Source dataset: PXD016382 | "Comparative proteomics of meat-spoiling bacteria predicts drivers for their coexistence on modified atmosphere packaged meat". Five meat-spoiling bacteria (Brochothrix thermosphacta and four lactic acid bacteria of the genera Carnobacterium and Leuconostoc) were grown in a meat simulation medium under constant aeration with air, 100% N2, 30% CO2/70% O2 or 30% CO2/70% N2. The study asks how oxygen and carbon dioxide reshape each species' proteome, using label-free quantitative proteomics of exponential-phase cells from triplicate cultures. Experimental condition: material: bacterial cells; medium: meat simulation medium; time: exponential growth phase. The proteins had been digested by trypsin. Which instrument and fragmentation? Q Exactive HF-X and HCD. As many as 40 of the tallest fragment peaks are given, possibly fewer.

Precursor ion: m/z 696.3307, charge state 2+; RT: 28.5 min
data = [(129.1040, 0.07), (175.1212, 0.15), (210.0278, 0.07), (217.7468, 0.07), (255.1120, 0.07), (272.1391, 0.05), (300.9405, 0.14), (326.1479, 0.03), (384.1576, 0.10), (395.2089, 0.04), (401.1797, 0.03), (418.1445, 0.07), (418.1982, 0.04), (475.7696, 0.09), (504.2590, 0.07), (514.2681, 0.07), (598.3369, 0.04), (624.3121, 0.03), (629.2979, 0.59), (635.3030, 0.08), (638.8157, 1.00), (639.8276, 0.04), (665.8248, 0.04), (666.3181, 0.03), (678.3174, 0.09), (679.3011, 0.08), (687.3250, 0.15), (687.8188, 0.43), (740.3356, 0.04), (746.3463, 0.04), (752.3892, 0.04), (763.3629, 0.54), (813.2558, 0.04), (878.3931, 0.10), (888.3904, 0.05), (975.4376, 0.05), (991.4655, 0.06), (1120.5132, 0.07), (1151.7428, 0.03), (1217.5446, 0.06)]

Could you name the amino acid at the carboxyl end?
Arginine, R.

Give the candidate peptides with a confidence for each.
  DRELDQMSGGQR	0.99

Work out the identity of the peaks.
638.8157 y11^2, 629.2979 b5, 763.3629 y7, 687.8188 parent-17^2, 687.3250 parent-18^2, 175.1212 y1, 384.1576 b3-17, 878.3931 y8, 635.3030 y6, 255.1120 b2-17, 504.2590 y5, 514.2681 b4, 1120.5132 y10, 1217.5446 b11, 991.4655 y9, 888.3904 b7, 272.1391 b2, 975.4376 b8, 740.3356 b6-17, 401.1797 b3

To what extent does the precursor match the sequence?
With a calculated m/z of 696.3202, the error comes to +15.0 ppm.

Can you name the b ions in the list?
b2, b3, b4, b5, b7, b8 and b11.

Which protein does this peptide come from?
ABC-F family ATP-binding cassette domain-containing protein (KII88_05320, A0AB35FZI7, Leuconostoc gelidum), residues 154 to 165; the same sequence is also encoded elsewhere (other genes: 2).